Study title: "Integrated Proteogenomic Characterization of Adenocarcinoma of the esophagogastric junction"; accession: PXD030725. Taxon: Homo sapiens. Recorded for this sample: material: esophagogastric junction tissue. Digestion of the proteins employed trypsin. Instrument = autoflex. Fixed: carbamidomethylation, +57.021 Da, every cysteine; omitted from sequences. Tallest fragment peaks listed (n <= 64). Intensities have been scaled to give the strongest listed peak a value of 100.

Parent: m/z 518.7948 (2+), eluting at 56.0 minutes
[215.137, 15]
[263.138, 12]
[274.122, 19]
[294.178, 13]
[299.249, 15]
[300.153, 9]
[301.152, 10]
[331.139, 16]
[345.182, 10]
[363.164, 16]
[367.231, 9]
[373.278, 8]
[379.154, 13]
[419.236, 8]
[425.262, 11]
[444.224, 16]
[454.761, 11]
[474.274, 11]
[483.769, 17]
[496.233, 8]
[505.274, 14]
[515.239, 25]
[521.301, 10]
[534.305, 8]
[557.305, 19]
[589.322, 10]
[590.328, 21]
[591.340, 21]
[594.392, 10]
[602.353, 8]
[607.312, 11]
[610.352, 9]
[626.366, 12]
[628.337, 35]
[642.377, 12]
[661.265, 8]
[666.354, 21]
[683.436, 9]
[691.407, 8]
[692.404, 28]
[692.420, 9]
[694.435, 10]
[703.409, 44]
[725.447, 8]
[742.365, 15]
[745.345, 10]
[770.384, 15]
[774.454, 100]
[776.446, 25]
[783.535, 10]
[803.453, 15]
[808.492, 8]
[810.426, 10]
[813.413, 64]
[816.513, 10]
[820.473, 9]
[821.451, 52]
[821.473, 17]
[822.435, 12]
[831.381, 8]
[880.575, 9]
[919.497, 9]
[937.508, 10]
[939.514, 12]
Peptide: VYAIGCLLK
Confidence: very strong, 98%
Elemental formula: C48H81N11O12S
Monoisotopic mass: 1035.5787 Da
Mass error: -3.5 ppm
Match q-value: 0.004
Organism: Homo sapiens
Neutral mass: 1035.575 Da
Stretches of unproven order: G5-C6, L7-K9
Peaks accounted for: 774.454 y7, 703.409 y6, 590.328 y5, 263.138 b2, 937.508 y8, 373.278 y3